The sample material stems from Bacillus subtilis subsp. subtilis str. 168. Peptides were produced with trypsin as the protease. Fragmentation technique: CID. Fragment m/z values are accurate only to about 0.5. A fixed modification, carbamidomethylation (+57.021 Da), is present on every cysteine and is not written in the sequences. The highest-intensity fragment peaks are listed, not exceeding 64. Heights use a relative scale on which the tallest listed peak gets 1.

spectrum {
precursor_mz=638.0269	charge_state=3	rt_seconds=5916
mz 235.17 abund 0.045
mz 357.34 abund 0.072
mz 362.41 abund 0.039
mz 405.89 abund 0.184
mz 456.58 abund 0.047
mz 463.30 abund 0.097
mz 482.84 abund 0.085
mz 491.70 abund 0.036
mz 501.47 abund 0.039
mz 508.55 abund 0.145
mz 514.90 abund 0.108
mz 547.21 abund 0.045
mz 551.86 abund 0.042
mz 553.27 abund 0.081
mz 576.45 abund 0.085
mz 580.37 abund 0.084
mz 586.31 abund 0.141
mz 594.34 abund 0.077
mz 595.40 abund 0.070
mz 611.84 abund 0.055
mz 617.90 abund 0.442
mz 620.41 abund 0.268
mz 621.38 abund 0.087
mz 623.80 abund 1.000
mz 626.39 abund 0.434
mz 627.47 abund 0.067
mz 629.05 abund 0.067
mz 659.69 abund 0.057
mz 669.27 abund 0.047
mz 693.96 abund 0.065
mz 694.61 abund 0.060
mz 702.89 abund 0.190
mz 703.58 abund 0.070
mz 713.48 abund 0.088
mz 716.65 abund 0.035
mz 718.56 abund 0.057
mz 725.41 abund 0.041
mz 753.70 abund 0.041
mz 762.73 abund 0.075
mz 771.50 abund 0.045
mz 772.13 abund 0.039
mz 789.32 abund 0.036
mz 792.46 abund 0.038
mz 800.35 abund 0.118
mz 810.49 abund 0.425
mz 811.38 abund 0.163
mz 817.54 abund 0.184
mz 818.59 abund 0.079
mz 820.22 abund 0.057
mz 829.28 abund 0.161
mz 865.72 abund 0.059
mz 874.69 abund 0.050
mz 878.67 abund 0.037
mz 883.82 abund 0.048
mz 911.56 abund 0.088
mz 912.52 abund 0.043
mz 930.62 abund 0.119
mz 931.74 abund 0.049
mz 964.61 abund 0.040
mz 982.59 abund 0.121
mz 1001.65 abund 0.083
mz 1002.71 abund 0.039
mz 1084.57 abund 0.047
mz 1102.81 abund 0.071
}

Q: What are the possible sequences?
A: (+43.01)-LVDHPLVIATPHLGASTK, probability 85%

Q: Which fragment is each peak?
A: y_5 at 463.30 | y_6 at 576.45 | y_7 at 713.48 | y_7^2 at 357.34 | y_8 at 810.49 | y_8^2 at 405.89 | y_9 at 911.56 | y_10 at 982.59 | y_14^2 at 702.89 | y_15^2 at 771.50 | y_15^3 at 514.90 | y_16^2 at 829.28 | y_16^3 at 553.27 | y_17^2 at 878.67 | y_17^3 at 586.31 | b_6 at 718.56 | b_7 at 817.54 | b_8 at 930.62 | b_9 at 1001.65 | b_9^2 at 501.47 | b_10 at 1102.81 | b_10^2 at 551.86 | b_13^2 at 725.41 | y_8-18 at 792.46 | y_10-18 at 964.61 | y_10-18^2 at 482.84 | y_8 iso1 at 811.38 | b_7 iso1 at 818.59 | b_8 iso1 at 931.74 | b_9 iso1 at 1002.71

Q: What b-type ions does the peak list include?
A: b6, b7, b8, b9, b10 and b13.

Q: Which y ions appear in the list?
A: y5, y6, y7, y8, y9, y10, y14, y15, y16 and y17.

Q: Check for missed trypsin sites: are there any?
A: The peptide contains none.

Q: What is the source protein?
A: D-3-phosphoglycerate dehydrogenase (serA, P35136), residues 265 to 282.